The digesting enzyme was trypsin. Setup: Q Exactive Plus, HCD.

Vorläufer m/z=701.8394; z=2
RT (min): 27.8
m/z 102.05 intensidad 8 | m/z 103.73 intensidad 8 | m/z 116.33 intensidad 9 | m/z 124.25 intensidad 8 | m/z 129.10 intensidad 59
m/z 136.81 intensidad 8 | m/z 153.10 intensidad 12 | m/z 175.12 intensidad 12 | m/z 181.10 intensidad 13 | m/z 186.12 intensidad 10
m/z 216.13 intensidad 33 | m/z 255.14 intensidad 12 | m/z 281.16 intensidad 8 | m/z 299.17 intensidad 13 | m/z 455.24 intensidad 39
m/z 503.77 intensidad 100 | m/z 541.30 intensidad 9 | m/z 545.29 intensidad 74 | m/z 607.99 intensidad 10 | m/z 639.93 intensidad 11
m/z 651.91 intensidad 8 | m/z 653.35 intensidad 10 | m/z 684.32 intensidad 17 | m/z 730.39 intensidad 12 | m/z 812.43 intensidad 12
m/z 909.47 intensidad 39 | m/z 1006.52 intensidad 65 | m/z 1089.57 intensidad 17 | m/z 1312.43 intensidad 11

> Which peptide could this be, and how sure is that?
SKT[Phospho]PPKSYSTAR, probability 99%

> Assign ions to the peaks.
175.12 = y1, 684.32 = y6, 812.43 = y7, 909.47 = y8, 455.24 = y8++, 1006.52 = y9, 503.77 = y9++, 216.13 = b2, 1089.57 = y10-H3PO4, 545.29 = y10-H3PO4++, 299.17 = b3-H3PO4

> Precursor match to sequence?
m/z (calc) = 701.8399; error = -0.8 ppm.

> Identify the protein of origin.
Serine/arginine-rich splicing factor 11 (SRSF11, Q05519), residues 323 to 334.

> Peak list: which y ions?
y1, y6, y7, y8 and y9.

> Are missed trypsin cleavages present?
Missed sites: 2, after K2 and K6.